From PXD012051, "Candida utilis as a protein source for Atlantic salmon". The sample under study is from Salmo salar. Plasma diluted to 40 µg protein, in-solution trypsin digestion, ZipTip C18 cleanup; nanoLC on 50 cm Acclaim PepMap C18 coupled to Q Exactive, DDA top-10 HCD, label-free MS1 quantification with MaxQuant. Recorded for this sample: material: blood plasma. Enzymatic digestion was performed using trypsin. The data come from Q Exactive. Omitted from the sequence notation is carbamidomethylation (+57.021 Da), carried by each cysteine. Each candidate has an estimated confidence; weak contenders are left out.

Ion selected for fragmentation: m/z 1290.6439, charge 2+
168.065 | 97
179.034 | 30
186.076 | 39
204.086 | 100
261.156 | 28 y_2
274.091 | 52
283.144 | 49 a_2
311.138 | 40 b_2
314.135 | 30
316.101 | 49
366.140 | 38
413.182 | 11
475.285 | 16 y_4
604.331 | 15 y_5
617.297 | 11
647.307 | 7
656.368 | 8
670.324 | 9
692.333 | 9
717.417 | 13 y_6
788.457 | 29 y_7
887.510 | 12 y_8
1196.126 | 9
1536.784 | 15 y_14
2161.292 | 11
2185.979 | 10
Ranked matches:
1. FYLSEGFTVDFTNTAVAIETINK, 90%
PTMs: none | Elemental formula: C119H178N26O38 | Intensity explained: 29% | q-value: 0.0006 | Source protein: Thyroxine-binding globulin (LOC106580072, A0A1S3NL72) | Measured neutral mass: 2579.273 Da | Stretches of unproven order: F1-Y2, L3-V9, D10-A15, T20-I21, N22-K23